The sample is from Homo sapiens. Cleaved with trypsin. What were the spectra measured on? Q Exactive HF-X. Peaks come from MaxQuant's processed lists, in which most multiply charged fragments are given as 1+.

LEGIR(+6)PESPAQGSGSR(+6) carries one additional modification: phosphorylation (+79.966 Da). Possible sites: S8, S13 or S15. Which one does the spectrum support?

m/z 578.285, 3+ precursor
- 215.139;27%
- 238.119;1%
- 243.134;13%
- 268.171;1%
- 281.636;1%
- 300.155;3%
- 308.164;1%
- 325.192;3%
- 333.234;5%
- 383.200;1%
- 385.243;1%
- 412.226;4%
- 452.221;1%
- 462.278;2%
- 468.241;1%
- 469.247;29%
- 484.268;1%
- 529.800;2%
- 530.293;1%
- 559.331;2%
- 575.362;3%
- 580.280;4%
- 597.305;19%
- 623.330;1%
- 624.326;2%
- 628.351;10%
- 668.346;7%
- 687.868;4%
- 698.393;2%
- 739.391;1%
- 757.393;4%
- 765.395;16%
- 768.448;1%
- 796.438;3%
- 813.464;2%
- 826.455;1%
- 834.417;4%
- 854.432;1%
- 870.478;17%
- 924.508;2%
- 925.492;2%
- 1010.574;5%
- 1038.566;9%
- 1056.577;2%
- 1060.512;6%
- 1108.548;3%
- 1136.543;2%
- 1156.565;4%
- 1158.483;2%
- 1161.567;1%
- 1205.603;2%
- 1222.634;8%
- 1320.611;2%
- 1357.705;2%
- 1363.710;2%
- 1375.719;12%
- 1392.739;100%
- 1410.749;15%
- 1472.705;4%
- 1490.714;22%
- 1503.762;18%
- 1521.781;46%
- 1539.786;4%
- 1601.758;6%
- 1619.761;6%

The observation of y5+ at 469.247, y6+ at 597.305 and y8+ at 765.395 is consistent with S8 and inconsistent with S13. Evidence: y5+ at 469.247, y6+ at 597.305 and y8+ at 765.395. Fits S8. Does not fit S15. S8 is the modified position, so the peptide reads LEGIR(+6)PES(ph)PAQGSGSR(+6).

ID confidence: 99%
Annotated peaks: 215.139 (a2+), 243.134 (b2+), 268.171 (y2+), 300.155 (b3+), 308.164 (y3-NH3+), 325.192 (y3+), 333.234 (internal GIR(+6)), 383.200 (y8++), 412.226 (y4+), 452.221 (y5-NH3+), 462.278 (internal EGIR(+6)), 469.247 (y5+), 484.268 (b9-H3PO4++), 575.362 (b5+), 580.280 (y6-NH3+), 597.305 (y6+), 668.346 (y7+), 765.395 (y8+), 834.417 (y9-H3PO4+), 870.478 (b8-H3PO4+), 1038.566 (b10-H3PO4+), 1060.512 (y11-H3PO4+), 1108.548 (a10+), 1136.543 (b10+), 1158.483 (y11+), 1222.634 (y12-H3PO4+), 1320.611 (y12+), 1392.739 (y14-H3PO4+), 1472.705 (y14-H2O+), 1490.714 (y14+), 1521.781 (y15-H3PO4+), 1601.758 (y15-H2O+), 1619.761 (y15+)